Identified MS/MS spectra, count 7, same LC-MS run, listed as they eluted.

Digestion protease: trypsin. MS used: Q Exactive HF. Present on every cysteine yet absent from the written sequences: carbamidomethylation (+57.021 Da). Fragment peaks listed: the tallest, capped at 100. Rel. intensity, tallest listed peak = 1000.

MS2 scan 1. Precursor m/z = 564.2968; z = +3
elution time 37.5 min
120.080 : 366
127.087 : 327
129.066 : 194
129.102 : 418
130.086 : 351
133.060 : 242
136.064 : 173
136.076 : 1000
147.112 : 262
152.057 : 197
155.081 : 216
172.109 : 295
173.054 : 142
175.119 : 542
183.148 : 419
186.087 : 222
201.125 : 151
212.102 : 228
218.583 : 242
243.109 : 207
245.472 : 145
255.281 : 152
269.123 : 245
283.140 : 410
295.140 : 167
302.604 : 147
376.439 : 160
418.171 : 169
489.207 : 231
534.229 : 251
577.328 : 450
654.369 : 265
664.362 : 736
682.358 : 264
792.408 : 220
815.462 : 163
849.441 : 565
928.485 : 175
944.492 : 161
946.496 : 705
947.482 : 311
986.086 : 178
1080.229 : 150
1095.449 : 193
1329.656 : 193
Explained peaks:
y1 175.119
y5 577.328
y6 664.362
y8 849.441
y9 946.496
b6 534.229
y9-H2O 928.485
internal-GGQ 243.109
internal-PGQ 283.140
imm(Y) 136.076
First choice: YGGQGAPIPGQSTTSLR at M+1
Match probability: 90%
Formula: C72H116N22O25
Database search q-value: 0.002
Observed mass: 1689.869 Da (M+1 peak)

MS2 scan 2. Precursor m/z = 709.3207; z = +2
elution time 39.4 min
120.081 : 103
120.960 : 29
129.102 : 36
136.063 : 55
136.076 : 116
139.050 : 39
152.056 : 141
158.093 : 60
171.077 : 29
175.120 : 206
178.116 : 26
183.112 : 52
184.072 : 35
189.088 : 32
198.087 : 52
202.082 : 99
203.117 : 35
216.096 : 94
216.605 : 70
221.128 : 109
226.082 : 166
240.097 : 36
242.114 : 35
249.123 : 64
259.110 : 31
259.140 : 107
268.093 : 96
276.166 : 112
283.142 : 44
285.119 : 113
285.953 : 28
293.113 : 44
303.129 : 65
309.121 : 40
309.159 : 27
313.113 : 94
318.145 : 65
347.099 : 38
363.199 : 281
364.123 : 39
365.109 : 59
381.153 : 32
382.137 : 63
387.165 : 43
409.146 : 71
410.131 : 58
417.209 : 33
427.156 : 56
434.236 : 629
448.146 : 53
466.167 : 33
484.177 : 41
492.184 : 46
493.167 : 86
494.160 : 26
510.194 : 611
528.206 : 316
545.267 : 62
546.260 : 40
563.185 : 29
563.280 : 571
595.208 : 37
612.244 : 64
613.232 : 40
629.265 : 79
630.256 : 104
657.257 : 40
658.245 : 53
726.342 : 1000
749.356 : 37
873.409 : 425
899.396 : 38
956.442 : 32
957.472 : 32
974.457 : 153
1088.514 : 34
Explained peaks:
y1 175.120
y2 276.166
y3 363.199
y4 434.236
y5 563.280
y6 726.342
y7 873.409
y8 974.457
y1-NH3 158.093
y2-NH3 259.140
y4-NH3 417.209
y5-H2O 545.267
y8-H2O 956.442
b2-NH3 226.082
b3-NH3 313.113
b4-NH3 427.156
b5-NH3 528.206
internal-ST-H2O 171.077
internal-NS-H2O 184.072
internal-ST 189.088
internal-NT-H2O 198.087
internal-NS 202.082
internal-NT 216.096
internal-TF-CO 221.128
internal-TF 249.123
internal-SNT-H2O 285.119
internal-YE 293.113
internal-SNT 303.129
imm(F) 120.081
imm(Y) 136.076
First choice: QNSNTFYEASTR
Match probability: 99%
Formula: C59H88N18O23
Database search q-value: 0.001
Observed mass: 1416.627 Da

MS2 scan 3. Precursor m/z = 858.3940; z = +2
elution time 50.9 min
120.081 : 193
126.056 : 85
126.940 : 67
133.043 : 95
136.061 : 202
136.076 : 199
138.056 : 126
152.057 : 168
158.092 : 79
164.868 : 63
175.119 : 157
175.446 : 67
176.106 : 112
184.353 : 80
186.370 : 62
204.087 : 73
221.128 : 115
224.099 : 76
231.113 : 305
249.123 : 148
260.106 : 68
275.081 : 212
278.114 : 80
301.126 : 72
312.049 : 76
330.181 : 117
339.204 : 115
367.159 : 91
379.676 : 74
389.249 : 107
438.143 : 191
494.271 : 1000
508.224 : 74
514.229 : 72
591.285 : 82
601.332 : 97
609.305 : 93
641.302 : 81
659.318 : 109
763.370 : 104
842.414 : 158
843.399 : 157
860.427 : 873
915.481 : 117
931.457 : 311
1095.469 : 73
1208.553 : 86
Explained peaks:
y1 175.119
y4 494.271
y5 609.305
y7 763.370
y8 860.427
y9 931.457
y11 1208.553
b2 249.123
b4 508.224
y1-NH3 158.092
y8-NH3 843.399
b2-H2O 231.113
b3-H2O 330.181
a2 221.128
internal-VC 260.106
internal-CN 275.081
internal-NY 278.114
internal-PPGN(deam) 367.159
internal-CNY 438.143
imm(F) 120.081
imm(C(cam)) 133.043
imm(Y) 136.076
First choice: FTVCNYAPPGN(deam)YVGR
Match probability: 98%
Formula: C77H110N20O23S
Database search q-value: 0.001
Observed mass: 1714.773 Da

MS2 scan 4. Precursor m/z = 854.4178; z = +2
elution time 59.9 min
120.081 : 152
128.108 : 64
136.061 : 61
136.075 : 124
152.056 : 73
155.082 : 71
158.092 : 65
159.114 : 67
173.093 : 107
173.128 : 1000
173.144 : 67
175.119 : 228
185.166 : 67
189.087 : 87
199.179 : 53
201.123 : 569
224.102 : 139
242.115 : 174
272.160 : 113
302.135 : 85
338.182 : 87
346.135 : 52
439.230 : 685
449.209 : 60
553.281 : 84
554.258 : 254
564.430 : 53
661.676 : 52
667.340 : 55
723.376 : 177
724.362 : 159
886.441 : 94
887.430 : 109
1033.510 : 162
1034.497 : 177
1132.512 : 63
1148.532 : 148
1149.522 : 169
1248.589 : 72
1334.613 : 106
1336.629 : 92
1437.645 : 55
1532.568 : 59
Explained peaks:
y1 175.119
y2 338.182
y3 439.230
y4 554.258
y5 667.340
y6 724.362
y7 887.430
y8 1034.497
y9 1149.522
y10 1248.589
b2 201.123
b3 272.160
y1-NH3 158.092
a2 173.128
internal-AT-H2O 155.082
internal-AT 173.093
internal-TS 189.087
internal-SVD 302.135
imm(F) 120.081
imm(Y) 136.075
First choice: SIATSVDFYGIN(deam)TYR
Match probability: 99%
Formula: C77H114N18O26
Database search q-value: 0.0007
Observed mass: 1706.821 Da

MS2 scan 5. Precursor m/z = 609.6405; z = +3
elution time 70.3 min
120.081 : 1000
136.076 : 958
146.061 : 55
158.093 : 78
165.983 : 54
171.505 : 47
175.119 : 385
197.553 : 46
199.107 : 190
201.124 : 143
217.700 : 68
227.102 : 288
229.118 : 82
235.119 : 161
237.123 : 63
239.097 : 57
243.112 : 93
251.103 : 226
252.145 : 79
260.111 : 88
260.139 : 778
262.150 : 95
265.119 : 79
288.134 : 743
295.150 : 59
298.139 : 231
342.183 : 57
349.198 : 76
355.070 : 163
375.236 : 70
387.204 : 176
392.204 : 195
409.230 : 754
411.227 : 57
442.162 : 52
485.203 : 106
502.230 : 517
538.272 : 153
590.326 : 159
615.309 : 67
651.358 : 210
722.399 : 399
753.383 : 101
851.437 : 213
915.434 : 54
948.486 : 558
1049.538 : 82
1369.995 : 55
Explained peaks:
y1 175.119
y3 409.230
y4 538.272
y5 651.358
y6 722.399
y7 851.437
y8 948.486
y9 1049.538
b2 288.134
b3 387.204
b4 502.230
b5 615.309
y1-NH3 158.093
y2-NH3 295.150
y3-NH3 392.204
b4-NH3 485.203
a2 260.139
internal-TP 199.107
internal-DL-CO 201.124
internal-PE 227.102
internal-DL 229.118
internal-PH 235.119
internal-YT-CO 237.123
internal-YT 265.119
internal-PEA 298.139
internal-PEAL 411.227
imm(F) 120.081
imm(Y) 136.076
First choice: (+26)-NFVDLYTPEALEPHR
Match probability: 90%
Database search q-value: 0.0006
Observed mass: 1825.900 Da

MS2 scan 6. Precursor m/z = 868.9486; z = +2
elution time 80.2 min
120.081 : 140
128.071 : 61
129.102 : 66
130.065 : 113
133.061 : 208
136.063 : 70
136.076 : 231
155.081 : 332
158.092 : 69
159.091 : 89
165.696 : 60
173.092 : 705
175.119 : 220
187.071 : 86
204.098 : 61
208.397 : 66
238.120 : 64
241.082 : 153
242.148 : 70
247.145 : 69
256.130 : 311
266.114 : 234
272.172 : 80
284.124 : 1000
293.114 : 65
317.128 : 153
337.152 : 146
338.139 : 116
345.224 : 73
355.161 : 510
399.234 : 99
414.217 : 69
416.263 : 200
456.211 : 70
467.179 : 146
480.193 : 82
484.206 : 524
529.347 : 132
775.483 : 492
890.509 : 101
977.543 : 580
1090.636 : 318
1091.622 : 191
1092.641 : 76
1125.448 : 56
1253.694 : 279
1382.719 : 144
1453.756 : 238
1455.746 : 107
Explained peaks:
y1 175.119
y3 345.224
y4 416.263
y5 529.347
y7 775.483
y8 890.509
y9 977.543
y10 1090.636
y11 1253.694
y12 1382.719
y13 1453.756
b2 284.124
b3 355.161
b4 484.206
y1-NH3 158.092
y4-NH3 399.234
b2-H2O 266.114
b3-H2O 337.152
b3-NH3 338.139
b4-NH3 467.179
a1 128.071
a2 256.130
a4 456.211
internal-IAG 242.148
internal-FV 247.145
internal-EY 293.114
imm(F) 120.081
imm(Y) 136.076
First choice: (+26)-EQAEYISDFVIAGLR
Match probability: 90%
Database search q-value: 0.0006
Observed mass: 1735.883 Da

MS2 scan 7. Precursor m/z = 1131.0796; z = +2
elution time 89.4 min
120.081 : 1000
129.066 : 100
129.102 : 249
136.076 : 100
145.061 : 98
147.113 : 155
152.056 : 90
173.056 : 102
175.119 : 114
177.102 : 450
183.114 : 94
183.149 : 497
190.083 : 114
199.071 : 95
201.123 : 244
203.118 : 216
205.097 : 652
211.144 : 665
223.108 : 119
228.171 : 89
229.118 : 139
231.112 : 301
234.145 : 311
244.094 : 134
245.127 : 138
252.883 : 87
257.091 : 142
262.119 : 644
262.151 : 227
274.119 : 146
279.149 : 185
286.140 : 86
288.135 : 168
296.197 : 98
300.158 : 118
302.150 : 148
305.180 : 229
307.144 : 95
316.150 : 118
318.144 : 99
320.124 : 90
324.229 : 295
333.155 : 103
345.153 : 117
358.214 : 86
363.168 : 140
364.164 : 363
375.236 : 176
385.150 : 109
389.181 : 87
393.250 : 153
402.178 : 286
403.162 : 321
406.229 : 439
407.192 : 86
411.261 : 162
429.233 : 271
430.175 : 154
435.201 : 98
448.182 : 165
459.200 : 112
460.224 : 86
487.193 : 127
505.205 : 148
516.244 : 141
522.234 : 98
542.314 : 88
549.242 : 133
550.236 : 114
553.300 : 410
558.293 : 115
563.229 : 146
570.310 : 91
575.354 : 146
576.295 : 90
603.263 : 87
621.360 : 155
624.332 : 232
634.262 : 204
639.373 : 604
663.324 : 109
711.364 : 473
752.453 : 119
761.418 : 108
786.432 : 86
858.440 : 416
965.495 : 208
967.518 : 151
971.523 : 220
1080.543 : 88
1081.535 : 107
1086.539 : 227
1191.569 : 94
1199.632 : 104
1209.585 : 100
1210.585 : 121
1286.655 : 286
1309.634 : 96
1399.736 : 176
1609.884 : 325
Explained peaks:
y1 147.113
y2 234.145
y3 305.180
y4 406.229
y5 553.300
y6 624.332
y7 711.364
y8 858.440
y9 971.523
y10 1086.539
y11 1199.632
y12 1286.655
y13 1399.736
y15 1609.884
b2 205.097
b3 262.119
b4 333.155
b5 448.182
b6 505.205
y1-H2O 129.102
b5-H2O 430.175
b6-H2O 487.193
b7-H2O 634.262
a2 177.102
internal-GAN(deam) 244.094
internal-GFP 302.150
internal-SLD 316.150
internal-N(deam)GF 320.124
internal-PLL 324.229
internal-FPL 358.214
internal-SAFT 407.192
internal-PLLS 411.261
internal-LSLD 429.233
internal-PLLSLD 639.373
imm(F) 120.081
First choice: GFGAN(deam)GFPLLSLDIFSAFTASK
Match probability: 90%
Formula: C107H157N23O31
Observed mass: 2260.145 Da